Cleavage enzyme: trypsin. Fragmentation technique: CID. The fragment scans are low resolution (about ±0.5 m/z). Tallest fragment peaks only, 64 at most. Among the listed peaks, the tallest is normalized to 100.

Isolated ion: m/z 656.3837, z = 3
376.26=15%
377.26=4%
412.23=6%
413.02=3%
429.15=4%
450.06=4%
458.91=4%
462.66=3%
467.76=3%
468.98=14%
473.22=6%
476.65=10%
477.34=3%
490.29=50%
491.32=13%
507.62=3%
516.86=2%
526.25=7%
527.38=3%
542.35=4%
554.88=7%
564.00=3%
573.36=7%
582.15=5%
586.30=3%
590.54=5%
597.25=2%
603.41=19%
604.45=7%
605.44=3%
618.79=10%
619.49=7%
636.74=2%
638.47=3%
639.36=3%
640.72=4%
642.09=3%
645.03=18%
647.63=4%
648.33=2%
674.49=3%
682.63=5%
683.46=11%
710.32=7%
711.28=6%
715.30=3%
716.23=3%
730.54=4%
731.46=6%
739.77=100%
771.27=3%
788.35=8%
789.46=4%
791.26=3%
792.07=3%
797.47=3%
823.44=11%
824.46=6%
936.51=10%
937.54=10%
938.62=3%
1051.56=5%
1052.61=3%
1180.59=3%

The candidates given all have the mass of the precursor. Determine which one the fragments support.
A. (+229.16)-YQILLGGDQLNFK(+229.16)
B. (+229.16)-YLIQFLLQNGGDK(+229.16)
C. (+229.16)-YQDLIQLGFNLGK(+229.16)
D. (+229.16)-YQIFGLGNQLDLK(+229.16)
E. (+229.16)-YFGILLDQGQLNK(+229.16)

E, which is (+229.16)-YFGILLDQGQLNK(+229.16). Matching b and y ions: 3 for A, 7 for B, 3 for C, 3 for D and 11 for E.

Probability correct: 0.99
What each peak is: [(376.26, "y1"), (377.26, "y1 iso1"), (458.91, "y6++"), (468.98, "b6++"), (473.22, "y2-NH3"), (490.29, "y2"), (491.32, "y2 iso1"), (526.25, "b7++"), (586.30, "y3-NH3"), (597.25, "b3"), (603.41, "y3"), (604.45, "y3 iso1"), (618.79, "b9++"), (710.32, "b4"), (731.46, "y4"), (739.77, "b11++"), (788.35, "y5 or y12++"), (823.44, "b5"), (824.46, "b5 iso1"), (936.51, "b6"), (1051.56, "b7"), (1052.61, "b7 iso1")]